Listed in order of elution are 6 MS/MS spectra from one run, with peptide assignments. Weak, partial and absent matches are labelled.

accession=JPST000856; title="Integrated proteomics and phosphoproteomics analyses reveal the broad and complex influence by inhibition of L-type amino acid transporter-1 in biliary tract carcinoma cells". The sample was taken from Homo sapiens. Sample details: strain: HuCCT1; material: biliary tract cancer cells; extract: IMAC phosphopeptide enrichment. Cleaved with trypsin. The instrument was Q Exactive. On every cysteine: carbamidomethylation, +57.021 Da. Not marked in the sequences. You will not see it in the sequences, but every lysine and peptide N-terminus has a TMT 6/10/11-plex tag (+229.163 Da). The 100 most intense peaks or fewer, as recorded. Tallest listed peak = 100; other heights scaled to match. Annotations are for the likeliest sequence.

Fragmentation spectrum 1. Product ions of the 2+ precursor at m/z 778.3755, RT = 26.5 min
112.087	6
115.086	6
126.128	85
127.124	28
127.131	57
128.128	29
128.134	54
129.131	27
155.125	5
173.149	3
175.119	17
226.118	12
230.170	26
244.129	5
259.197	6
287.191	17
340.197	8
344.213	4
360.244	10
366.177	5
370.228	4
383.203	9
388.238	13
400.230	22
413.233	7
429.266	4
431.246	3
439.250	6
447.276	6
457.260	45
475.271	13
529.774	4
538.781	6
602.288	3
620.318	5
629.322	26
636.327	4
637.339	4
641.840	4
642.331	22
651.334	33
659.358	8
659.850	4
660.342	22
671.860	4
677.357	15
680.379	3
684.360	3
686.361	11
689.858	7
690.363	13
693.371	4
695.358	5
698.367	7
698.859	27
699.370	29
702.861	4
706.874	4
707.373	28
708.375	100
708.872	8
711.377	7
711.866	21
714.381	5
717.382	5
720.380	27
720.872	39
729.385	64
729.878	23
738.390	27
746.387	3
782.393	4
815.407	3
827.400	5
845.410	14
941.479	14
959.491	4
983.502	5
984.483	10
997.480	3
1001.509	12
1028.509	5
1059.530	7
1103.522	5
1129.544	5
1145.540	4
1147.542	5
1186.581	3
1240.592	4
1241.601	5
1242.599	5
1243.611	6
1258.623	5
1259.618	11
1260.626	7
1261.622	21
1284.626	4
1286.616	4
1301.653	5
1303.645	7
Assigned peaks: imm(R-NH3) = 112.087 | reporter = 126.128 | reporter = 127.124 | reporter = 127.131 | reporter = 128.128 | reporter = 128.134 | reporter = 129.131 | y1+ = 175.119 | whole tag = 230.170 | a1+ = 259.197 | b1+ = 287.191 | a2+ = 360.244 | b2-H2O+ = 370.228 | y3-NH3+ = 383.203 | b2+ = 388.238 | y3+ = 400.230 | a3+ = 447.276 | b3-H2O+ = 457.260 | b3+ = 475.271 | b9-H3PO4++ = 529.774 | b11-H3PO4++ = 642.331 | b5+ = 659.358 | parent-H3PO4++ = 729.385 | b6+ = 746.387 | b7-H2O+ = 815.407 | y9-H3PO4+ = 983.502
Matches:
* GTSPSSSS(ph)RPQR: 85%
* GTSPSSS(ph)SRPQR: 10%
Localization is not certain.
Calculated mass: 1554.7354 Da
Precursor error: +0.6 ppm
Organism: Homo sapiens

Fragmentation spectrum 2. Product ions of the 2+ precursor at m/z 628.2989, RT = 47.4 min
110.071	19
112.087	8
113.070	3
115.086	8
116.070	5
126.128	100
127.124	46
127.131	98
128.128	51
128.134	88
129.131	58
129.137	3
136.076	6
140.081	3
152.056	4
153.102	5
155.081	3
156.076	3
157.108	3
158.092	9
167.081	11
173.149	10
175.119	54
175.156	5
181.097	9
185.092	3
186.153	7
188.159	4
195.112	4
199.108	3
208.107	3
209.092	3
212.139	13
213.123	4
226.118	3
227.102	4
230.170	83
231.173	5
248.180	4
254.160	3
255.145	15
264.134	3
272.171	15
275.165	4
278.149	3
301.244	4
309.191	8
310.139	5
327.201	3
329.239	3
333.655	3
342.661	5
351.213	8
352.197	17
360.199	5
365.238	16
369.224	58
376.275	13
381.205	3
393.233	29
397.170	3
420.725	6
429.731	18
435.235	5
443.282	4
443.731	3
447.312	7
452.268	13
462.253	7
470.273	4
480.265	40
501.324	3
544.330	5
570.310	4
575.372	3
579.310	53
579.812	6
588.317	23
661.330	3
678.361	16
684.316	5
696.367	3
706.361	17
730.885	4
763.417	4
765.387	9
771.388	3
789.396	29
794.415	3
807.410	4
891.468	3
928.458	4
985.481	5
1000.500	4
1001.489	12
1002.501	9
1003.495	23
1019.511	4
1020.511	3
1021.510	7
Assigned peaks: imm(R-NH3) = 112.087 | reporter = 126.128 | reporter = 127.124 | reporter = 127.131 | reporter = 128.128 | reporter = 128.134 | reporter = 129.131 | reporter = 129.137 | imm(Y) = 136.076 | y1-H2O+ = 157.108 | y1-NH3+ = 158.092 | int SP-H2O = 167.081 | y1+ = 175.119 | int SP = 185.092 | int PP = 195.112 | int PE-CO = 199.108 | int PE-H2O = 209.092 | int PE = 227.102 | whole tag = 230.170 | whole tag isotope = 231.173 | y2-H2O+ = 254.160 | y2-NH3+ = 255.145 | y2+ = 272.171 | y3-H2O+ = 351.213 | y3-NH3+ = 352.197 | a1+ = 365.238 | y3+ = 369.224 | b1+ = 393.233 | a2+ = 452.268 | b2-H2O+ = 462.253 | b2+ = 480.265 | parent-H3PO4++ = 579.310 | parent-H3PO4++ isotope = 579.812 | y6-H3PO4+ = 678.361 | b4+ = 706.361 | y7-H3PO4+ = 765.387 | b5-H3PO4+ = 789.396
Matches:
* YSPET(ph)PPR: 99%
Calculated mass: 1254.5849 Da
Precursor error: -1.3 ppm

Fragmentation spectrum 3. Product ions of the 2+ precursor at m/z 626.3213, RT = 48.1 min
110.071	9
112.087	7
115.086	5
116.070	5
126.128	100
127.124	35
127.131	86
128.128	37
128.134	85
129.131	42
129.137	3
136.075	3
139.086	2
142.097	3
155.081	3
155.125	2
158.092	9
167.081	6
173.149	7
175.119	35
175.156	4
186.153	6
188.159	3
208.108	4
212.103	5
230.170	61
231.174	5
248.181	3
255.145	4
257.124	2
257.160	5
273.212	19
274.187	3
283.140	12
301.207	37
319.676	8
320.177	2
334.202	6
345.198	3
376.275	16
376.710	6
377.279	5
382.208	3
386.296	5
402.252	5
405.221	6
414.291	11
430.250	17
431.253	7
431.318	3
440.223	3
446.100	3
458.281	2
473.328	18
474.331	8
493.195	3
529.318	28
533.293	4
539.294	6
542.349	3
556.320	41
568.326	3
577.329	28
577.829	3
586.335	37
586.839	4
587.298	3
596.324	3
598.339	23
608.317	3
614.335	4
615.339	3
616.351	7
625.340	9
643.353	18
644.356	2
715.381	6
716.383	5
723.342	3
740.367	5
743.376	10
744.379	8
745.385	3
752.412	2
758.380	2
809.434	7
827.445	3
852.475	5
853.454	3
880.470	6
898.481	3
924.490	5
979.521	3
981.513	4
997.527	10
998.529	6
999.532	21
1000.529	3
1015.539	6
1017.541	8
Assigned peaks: imm(R-NH3) = 112.087 | reporter = 126.128 | reporter = 127.124 | reporter = 127.131 | reporter = 128.128 | reporter = 128.134 | reporter = 129.131 | reporter = 129.137 | y1-NH3+ = 158.092 | y1+ = 175.119 | int PGG = 212.103 | whole tag = 230.170 | whole tag isotope = 231.174 | y2-NH3+ = 257.160 | a1+ = 273.212 | y2+ = 274.187 | int PGGA = 283.140 | b1+ = 301.207 | int PGGAV = 382.208 | a2+ = 386.296 | b2+ = 414.291 | b3+ = 529.318 | y6-NH3+ = 539.294 | y6+ = 556.320 | parent-H3PO4++ = 577.329 | parent-H3PO4++ isotope = 577.829 | b4-H3PO4+ = 598.339 | y8-H3PO4+ = 740.367 | b6-H3PO4+ = 752.412 | b7-H3PO4+ = 809.434 | y9-H3PO4+ = 853.454 | b8-H3PO4+ = 880.470
Matches:
* AIDS(ph)PGGAVR: 99%
Calculated mass: 1250.6223 Da
Precursor error: +4.6 ppm
Organism: Homo sapiens

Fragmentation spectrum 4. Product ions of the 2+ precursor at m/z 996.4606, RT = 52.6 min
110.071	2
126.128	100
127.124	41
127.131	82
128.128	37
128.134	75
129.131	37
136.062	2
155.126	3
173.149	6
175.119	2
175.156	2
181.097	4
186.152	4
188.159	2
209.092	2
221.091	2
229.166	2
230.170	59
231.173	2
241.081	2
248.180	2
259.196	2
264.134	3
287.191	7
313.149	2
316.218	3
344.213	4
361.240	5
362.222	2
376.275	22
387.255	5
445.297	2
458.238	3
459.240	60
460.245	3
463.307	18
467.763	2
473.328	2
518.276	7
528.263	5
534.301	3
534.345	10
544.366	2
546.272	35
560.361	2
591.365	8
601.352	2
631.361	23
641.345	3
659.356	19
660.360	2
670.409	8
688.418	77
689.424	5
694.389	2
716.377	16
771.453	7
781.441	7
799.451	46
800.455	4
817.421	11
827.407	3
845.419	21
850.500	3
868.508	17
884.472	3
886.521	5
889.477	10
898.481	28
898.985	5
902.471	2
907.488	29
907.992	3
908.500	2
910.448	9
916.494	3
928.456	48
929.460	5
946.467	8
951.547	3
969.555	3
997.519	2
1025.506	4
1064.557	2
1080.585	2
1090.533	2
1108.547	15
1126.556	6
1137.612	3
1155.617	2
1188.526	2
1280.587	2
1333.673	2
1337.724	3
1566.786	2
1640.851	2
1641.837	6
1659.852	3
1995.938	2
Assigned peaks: reporter = 126.128 | reporter = 127.124 | reporter = 127.131 | reporter = 128.128 | reporter = 128.134 | reporter = 129.131 | whole tag = 230.170 | whole tag isotope = 231.173 | a1+ = 259.196 | b1+ = 287.191 | int PGAS = 313.149 | a2+ = 316.218 | b2+ = 344.213 | y1+ = 376.275 | y2-H2O+ = 445.297 | b3+ = 459.240 | b3+ isotope = 460.245 | y2+ = 463.307 | a4+ = 518.276 | b4-H2O+ = 528.263 | y3+ = 534.345 | b4+ = 546.272 | y4+ = 591.365 | a5+ = 631.361 | b5-H2O+ = 641.345 | b5+ = 659.356 | b5+ isotope = 660.360 | y5-H2O+ = 670.409 | y5+ = 688.418 | y5+ isotope = 689.424 | b6+ = 716.377 | y6-H3PO4+ = 771.453 | a7+ = 817.421 | b7-H2O+ = 827.407 | b7+ = 845.419 | y7-H3PO4+ = 868.508 | b8-H3PO4+ = 928.456 | b8-H3PO4+ isotope = 929.460 | b9-H3PO4+ = 1025.506
Matches:
* GGDSIGET(ph)PT(ph)PGASK: 99%
Calculated mass: 1990.9056 Da
Precursor error: +0.5 ppm
Organism: Homo sapiens

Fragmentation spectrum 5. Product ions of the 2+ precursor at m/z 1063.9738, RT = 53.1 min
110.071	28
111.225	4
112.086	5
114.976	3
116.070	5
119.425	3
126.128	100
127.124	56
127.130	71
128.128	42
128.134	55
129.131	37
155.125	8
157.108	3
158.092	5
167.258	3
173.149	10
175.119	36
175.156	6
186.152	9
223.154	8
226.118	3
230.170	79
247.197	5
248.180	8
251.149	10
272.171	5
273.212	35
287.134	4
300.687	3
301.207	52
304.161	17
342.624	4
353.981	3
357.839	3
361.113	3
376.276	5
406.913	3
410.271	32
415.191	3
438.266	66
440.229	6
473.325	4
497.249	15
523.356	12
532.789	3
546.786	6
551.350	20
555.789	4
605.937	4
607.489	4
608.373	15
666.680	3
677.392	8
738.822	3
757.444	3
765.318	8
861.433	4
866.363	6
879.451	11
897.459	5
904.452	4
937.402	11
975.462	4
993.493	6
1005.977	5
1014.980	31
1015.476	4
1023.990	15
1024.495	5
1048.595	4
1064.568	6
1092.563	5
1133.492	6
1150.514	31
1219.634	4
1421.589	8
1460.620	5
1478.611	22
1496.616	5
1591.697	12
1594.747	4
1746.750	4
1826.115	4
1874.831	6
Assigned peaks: imm(H) = 110.071 | imm(R-NH3) = 112.086 | reporter = 126.128 | reporter = 127.124 | reporter = 127.130 | reporter = 128.128 | reporter = 128.134 | reporter = 129.131 | y1-H2O+ = 157.108 | y1-NH3+ = 158.092 | y1+ = 175.119 | int HL-CO = 223.154 | whole tag = 230.170 | int HL = 251.149 | a1+ = 273.212 | y2-NH3+ = 287.134 | b1+ = 301.207 | y2+ = 304.161 | a2+ = 410.271 | y3-H2O+ = 415.191 | b2+ = 438.266 | b8-H3PO4++ = 497.249 | a3+ = 523.356 | b9-H3PO4++ = 546.786 | b3+ = 551.350 | b4+ = 608.373 | b5-H2O+ = 677.392 | b12-NH3++ = 738.822 | y6+ = 765.318 | y7+ = 866.363 | b7-H3PO4+ = 879.451 | y8+ = 937.402 | b8-H3PO4+ = 993.493 | parent-H3PO4++ = 1014.980 | parent-H3PO4++ isotope = 1015.476 | b9-H3PO4+ = 1092.563 | y10-NH3+ = 1133.492 | y10+ = 1150.514 | y13-H3PO4+ = 1421.589 | y14-H3PO4+ = 1478.611 | y15-H3PO4+ = 1591.697
Matches:
* AHLGSS(ph)DNVATMSNEER: 50%
* AHLGS(ph)SDNVATMSNEER: 50%
Localization is not certain.
Organism: Homo sapiens

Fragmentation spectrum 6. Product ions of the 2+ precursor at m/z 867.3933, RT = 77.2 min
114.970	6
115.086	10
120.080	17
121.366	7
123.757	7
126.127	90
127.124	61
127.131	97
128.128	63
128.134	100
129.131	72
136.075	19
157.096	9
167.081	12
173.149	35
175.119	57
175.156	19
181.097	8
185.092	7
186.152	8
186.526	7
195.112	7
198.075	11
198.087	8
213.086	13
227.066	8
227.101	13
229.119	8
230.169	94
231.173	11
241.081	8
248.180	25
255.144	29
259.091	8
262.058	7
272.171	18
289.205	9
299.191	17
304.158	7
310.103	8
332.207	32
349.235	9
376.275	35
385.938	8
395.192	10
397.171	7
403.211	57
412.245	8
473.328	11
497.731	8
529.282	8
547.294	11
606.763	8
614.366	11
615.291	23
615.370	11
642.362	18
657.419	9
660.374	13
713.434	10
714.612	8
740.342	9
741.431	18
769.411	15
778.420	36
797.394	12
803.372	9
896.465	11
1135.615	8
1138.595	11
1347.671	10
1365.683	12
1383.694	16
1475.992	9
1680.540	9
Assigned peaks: reporter = 126.127 | reporter = 127.124 | reporter = 127.131 | reporter = 128.128 | reporter = 128.134 | reporter = 129.131 | y1+ = 175.119 | whole tag = 230.169 | whole tag isotope = 231.173 | y2-NH3+ = 255.144 | y2+ = 272.171 | b1+ = 397.171 | y3+ = 403.211 | b3-H3PO4+ = 529.282 | y5+ = 615.291 | b4-H3PO4+ = 642.362 | b4+ = 740.342 | b5-H3PO4+ = 741.431 | y7-H3PO4+ = 797.394 | y8-H3PO4+ = 896.465 | y10-H3PO4+ = 1138.595
Matches:
* S(ph)TELVLS(ph)PDMPR: 95%
Calculated mass: 1732.7711 Da
Precursor error: +0.5 ppm
Organism: Homo sapiens